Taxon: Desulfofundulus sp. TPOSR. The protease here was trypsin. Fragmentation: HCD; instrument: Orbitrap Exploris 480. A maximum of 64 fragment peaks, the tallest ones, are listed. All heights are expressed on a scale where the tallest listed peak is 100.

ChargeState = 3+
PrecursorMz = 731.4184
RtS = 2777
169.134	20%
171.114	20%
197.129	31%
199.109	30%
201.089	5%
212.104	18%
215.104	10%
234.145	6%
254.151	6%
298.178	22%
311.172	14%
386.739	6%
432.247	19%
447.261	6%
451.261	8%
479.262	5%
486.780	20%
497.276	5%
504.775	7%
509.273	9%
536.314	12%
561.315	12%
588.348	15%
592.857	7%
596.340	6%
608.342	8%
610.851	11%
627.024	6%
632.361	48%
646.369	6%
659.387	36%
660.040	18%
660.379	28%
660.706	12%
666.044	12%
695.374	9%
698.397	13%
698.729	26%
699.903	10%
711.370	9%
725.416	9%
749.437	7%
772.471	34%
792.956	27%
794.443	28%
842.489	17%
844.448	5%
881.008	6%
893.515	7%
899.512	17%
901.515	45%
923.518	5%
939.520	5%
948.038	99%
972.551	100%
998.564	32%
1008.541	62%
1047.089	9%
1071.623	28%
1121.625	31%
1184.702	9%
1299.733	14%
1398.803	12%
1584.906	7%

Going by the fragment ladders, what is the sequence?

The uncharged mass of the precursor at m/z 731.4184 (3+) is 2191.233 Da.

y ions read from the C-terminal end; the starting point is water plus a proton (19.018):
y2 234.145: +215.127 = possibly K + S (order not shown)
y4 432.247: +198.102 = possibly P + T (order not shown)
y5 588.348: +156.101 = R
y6 659.387: +71.039 = A
y7 772.471: +113.084 = L/I
y8 901.515: +129.044 = E
y9 972.551: +71.036 = A
y10 1071.623: +99.072 = V
y11 1184.702: +113.079 = L/I
y12 1299.733: +115.031 = D
y13 1398.803: +99.070 = V
y15 1584.906: +186.103 = possibly S + V (order not shown)
Whole peptide (MH+) minus the last y ion: 607.33 = residues left unassigned

b-ion ladder, read starting at the N-terminus, from a single proton (1.007):
b2 197.129: +196.122 = possibly P + V (order not shown)
b3 298.178: +101.049 = T
b5 509.273: +211.095 = possibly N + P (order not shown)
b6 608.342: +99.069 = V
b7 695.374: +87.032 = S
b8 794.443: +99.069 = V
b9 893.515: +99.072 = V
b10 1008.541: +115.026 = D
b11 1121.625: +113.084 = L/I

That gives [196.122]T[211.095]VSVVDLVAELAR[198.102][215.127]; these steps do not settle the rest. Any L could be I.

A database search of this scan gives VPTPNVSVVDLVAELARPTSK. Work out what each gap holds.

VP accounts for the 196.122 gap (calc. 196.121).
PN accounts for the 211.095 gap (calc. 211.096).
PT accounts for the 198.102 gap (calc. 198.100).
SK accounts for the 215.127 gap (calc. 215.127).
The peptide's calculated mass is 2191.221 Da.

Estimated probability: 99%
Annotated peaks:
| m/z | ion |
|---|---|
| 234.145 | y2+ |
| 432.247 | y4+ |
| 588.348 | y5+ |
| 659.387 | y6+ |
| 772.471 | y7+ |
| 386.739 | y7++ |
| 901.515 | y8+ |
| 451.261 | y8++ |
| 972.551 | y9+ |
| 486.780 | y9++ |
| 1071.623 | y10+ |
| 536.314 | y10++ |
| 1184.702 | y11+ |
| 592.857 | y11++ |
| 1299.733 | y12+ |
| 1398.803 | y13+ |
| 699.903 | y13++ |
| 749.437 | y14++ |
| 1584.906 | y15+ |
| 792.956 | y15++ |
| 842.489 | y16++ |
| 899.512 | y17++ |
| 948.038 | y18++ |
| 632.361 | y18+++ |
| 998.564 | y19++ |
| 666.044 | y19+++ |
| 1047.089 | y20++ |
| 698.397 | y20+++ |
| 197.129 | b2+ |
| 298.178 | b3+ |
| 509.273 | b5+ |
| 608.342 | b6+ |
| 695.374 | b7+ |
| 794.443 | b8+ |
| 893.515 | b9+ |
| 1008.541 | b10+ |
| 1121.625 | b11+ |
| 881.008 | b17++ |
| 939.520 | y18-NH3++ |
| 169.134 | a2+ |
| 725.416 | parent-H2O+++ |
| 171.114 | internal VA |
| 199.109 | internal PT |
| 201.089 | internal AE |
| 212.104 | internal PN |
| 215.104 | internal VD |
| 311.172 | internal PNV |
| 497.276 | internal PNVSV |
| 596.340 | internal PNVSVV |
| 698.729 | y20+++ iso1 |